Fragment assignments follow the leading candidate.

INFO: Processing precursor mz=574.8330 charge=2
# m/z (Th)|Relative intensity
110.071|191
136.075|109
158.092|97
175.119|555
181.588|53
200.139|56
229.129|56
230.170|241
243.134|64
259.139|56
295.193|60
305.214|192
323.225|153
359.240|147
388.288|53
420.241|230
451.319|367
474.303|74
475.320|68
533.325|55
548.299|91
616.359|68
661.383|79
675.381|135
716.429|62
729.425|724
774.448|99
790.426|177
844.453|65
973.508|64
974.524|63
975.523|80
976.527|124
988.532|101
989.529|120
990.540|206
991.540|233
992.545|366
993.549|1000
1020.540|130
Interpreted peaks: 175.119: y(1) +R | 359.240: y(3) +LA | 729.425: y(7) | 420.241: b(1) +[TMTpro]-D | 548.299: b(3) +GA | 661.383: b(4) +L | 790.426: b(5) +E | 158.092: y(1)-NH3 | 229.129: y(2)-NH3 | 305.214: intact tag
Likeliest peptide: [TMTpro]-DGALELAR, fairly confident, 95%
Mods: a TMTpro tag on the N-terminus
Chemical formula: C43[13C]7H86N12[15N]2O16
Intensity explained: 34%
Bond coverage: 5 of 7
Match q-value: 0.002
Species: Bos taurus
Stretches of unproven order: G2-A3, L6-A7

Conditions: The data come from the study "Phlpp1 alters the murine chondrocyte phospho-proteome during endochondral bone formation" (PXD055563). Source species: Mus musculus. Experimental condition: material: chondrocytes; extract: total protein (unenriched); fraction: 06. The peptides come from proteins digested with trypsin. The mass spectrometer was Orbitrap Fusion Lumos.